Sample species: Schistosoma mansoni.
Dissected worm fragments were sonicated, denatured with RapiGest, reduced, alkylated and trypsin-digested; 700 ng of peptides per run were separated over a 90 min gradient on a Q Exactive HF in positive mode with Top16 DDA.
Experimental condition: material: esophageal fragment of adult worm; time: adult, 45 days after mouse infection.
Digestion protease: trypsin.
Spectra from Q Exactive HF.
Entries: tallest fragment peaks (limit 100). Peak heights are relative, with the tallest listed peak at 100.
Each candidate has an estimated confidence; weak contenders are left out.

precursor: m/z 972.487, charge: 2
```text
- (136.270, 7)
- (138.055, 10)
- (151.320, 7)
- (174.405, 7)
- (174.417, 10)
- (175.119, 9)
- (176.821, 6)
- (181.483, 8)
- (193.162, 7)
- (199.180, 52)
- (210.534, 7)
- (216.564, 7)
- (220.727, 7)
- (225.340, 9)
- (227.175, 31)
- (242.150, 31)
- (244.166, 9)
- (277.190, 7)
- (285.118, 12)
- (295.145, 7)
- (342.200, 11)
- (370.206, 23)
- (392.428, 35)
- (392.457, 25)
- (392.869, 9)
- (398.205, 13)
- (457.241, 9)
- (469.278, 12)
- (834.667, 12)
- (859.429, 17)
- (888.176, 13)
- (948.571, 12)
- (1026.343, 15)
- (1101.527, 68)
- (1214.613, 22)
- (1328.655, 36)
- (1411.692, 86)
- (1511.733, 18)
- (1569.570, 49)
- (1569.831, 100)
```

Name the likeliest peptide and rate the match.
LQQVM[Oxidation]NIQNTFTSFTR (99%)

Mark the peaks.
y1 175.119
y7 859.429
y9 1101.527
y10 1214.613
y11 1328.655
b2 242.150
b3 370.206
b4 469.278
y12-CH4SO 1411.692
IQNT internal 457.241

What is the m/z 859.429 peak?
m/z 859.429 = y7; the last 7 residues (TFTSFTR), charge 1+.